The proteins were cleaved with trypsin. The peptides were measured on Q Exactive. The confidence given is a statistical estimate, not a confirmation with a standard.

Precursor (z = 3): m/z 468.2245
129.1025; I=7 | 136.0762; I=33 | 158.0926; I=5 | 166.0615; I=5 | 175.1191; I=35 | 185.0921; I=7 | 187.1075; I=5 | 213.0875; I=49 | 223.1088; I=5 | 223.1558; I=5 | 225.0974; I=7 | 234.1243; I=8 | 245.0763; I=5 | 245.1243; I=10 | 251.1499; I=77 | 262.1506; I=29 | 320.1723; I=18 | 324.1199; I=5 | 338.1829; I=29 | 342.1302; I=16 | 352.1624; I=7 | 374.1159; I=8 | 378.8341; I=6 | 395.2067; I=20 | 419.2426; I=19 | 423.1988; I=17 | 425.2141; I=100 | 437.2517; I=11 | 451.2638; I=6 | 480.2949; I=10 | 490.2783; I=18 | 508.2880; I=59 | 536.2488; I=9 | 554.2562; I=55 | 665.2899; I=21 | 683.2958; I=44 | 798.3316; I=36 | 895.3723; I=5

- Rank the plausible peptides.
  LHSVAPDEEYSR (0.99)

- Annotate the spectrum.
  imm. Y at 136.0762 | y1-NH3+ at 158.0926 | y1+ at 175.1191 | internal-PD-CO at 185.0921 | internal-SV at 187.1075 | internal-PD at 213.0875 | a2+ at 223.1558 | internal-HS at 225.0974 | internal-DE at 245.0763 | y2-NH3+ at 245.1243 | b2+ at 251.1499 | y2+ at 262.1506 | b3-H2O+ at 320.1723 | internal-PDE-H2O at 324.1199 | b3+ at 338.1829 | internal-PDE at 342.1302 | internal-DEE at 374.1159 | internal-HSVA at 395.2067 | b4-H2O+ at 419.2426 | y3+ at 425.2141 | b4+ at 437.2517 | a5+ at 480.2949 | b5-H2O+ at 490.2783 | b5+ at 508.2880 | y4-H2O+ at 536.2488 | y4+ at 554.2562 | y5-H2O+ at 665.2899 | y5+ at 683.2958 | y6+ at 798.3316 | y7+ at 895.3723

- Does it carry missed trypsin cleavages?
  Missed sites: 0.

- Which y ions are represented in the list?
  y1, y2, y3, y4, y5, y6 and y7.

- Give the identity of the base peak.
  m/z 425.2141 represents y3+, namely the last 3 residues (YSR), charge 1+.